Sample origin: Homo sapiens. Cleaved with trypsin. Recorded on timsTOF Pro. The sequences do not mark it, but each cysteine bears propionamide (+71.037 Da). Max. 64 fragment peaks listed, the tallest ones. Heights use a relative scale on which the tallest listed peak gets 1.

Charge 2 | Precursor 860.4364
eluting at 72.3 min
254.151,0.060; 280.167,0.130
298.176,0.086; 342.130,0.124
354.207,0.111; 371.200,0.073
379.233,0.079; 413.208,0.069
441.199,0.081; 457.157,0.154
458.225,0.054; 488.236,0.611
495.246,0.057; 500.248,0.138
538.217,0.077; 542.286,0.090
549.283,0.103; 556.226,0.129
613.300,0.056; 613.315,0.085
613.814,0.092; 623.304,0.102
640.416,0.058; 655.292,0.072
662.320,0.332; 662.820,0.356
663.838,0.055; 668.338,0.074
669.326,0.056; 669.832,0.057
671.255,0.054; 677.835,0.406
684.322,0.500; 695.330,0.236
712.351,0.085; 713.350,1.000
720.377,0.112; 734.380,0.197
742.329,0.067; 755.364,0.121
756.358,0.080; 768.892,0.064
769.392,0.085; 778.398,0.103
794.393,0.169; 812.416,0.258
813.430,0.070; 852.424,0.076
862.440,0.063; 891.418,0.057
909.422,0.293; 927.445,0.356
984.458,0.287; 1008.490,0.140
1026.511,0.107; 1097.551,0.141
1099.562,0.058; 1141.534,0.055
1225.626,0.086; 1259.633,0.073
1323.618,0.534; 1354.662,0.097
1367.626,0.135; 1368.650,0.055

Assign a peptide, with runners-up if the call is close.
LDRDPASGTALQEISF, near certain

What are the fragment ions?
677.835 -> b13²⁺, 734.380 -> b14²⁺, 1097.551 -> b11, 500.248 -> b4, 755.364 -> b7, 549.283 -> b11²⁺, 623.304 -> y5, 1354.662 -> b13, 613.814 -> b12²⁺ iso1, 1225.626 -> b12, 769.392 -> b15-H2O²⁺ iso1, 613.315 -> b12²⁺, 668.338 -> b6, 768.892 -> b15-H2O²⁺, 495.246 -> y4, 669.832 -> b13-NH3²⁺ iso1, 669.326 -> b13-NH3²⁺, 458.225 -> internal QEIS

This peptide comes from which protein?
Cytoplasmic dynein 1 heavy chain 1 (DYNC1H1, Q14204), residues 262 to 277.

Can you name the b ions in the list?
b4, b6, b7, b11, b12, b13 and b14.